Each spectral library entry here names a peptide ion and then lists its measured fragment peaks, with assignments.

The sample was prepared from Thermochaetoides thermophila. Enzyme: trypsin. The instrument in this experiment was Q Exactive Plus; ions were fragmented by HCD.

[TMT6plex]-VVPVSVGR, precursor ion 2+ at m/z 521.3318
110.071 | 155
112.087 | 87 [imm R-NH3]
116.070 | 50
120.080 | 45
136.075 | 86
158.092 | 150 [y1-NH3]
173.149 | 45
173.470 | 117
175.119 | 634 [y1]
215.113 | 208 [y2-NH3]
230.170 | 844 [tag ion]
232.140 | 52 [y2]
248.180 | 377
263.183 | 93
266.149 | 48
299.061 | 46
301.058 | 60
301.243 | 307 [a1]
314.182 | 72 [y3-NH3]
329.238 | 749 [b1]
343.253 | 56
347.227 | 51
351.202 | 47
367.229 | 47
369.212 | 70
376.275 | 290
400.312 | 103 [a2]
401.213 | 54 [y4-NH3]
418.240 | 53 [y4]
428.306 | 824 [b2]
464.285 | 54
472.296 | 181
487.270 | 49
504.335 | 49
506.330 | 66
512.329 | 223 [precursor-H2O++]
535.318 | 53
559.288 | 50
560.360 | 223
571.318 | 147
576.317 | 92
587.352 | 48
596.432 | 51 [a4]
597.334 | 120 [y6-NH3]
614.361 | 999 [y6]
618.376 | 99
624.427 | 290 [b4]
640.385 | 126
693.449 | 202 [b5-H2O]
711.459 | 489 [b5]
713.368 | 65
713.429 | 705 [y7]
730.391 | 63
753.472 | 68
792.517 | 56 [b6-H2O]
810.528 | 144 [b6]
812.498 | 267
867.557 | 129 [b7]
868.489 | 149
869.520 | 70
883.536 | 301
884.535 | 943
886.548 | 646
887.547 | 875
P(correct): 99%

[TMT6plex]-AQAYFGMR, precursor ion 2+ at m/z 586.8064
104.053 | 82 [imm M]
110.071 | 119
120.081 | 145 [imm F]
136.075 | 116 [imm Y]
158.092 | 126 [y1-NH3]
173.149 | 48
175.119 | 373 [y1]
230.170 | 686 [tag ion]
248.180 | 63
273.212 | 89 [a1]
289.132 | 74 [y2-NH3]
301.207 | 154 [b1]
316.217 | 123
343.254 | 141
344.212 | 501
346.154 | 144 [y3-NH3]
376.275 | 377
429.265 | 157 [b2]
472.308 | 64 [a3]
485.234 | 141
487.306 | 86
493.223 | 101 [y4-NH3]
500.302 | 298 [b3]
504.334 | 312
505.320 | 102
510.249 | 55 [y4]
537.323 | 124
554.350 | 97
569.350 | 49
577.804 | 94 [precursor-H2O++]
577.864 | 142
578.796 | 51
618.309 | 78
618.401 | 153
626.371 | 135
635.372 | 93 [a4]
663.366 | 458 [b4]
667.435 | 80
673.312 | 68 [y5]
674.437 | 92
690.398 | 86
717.376 | 111
725.440 | 77
731.487 | 49
735.478 | 47
744.349 | 121 [y6]
782.445 | 69
796.476 | 66
810.435 | 158 [b5]
828.539 | 474
867.456 | 369 [b6]
872.408 | 158 [y7]
942.583 | 71
943.446 | 171
970.502 | 52
997.461 | 54
998.486 | 94
1014.484 | 359
1014.620 | 99
1015.482 | 999
1015.619 | 161
1016.628 | 220
1017.629 | 257
1140.574 | 61
P(correct): 99%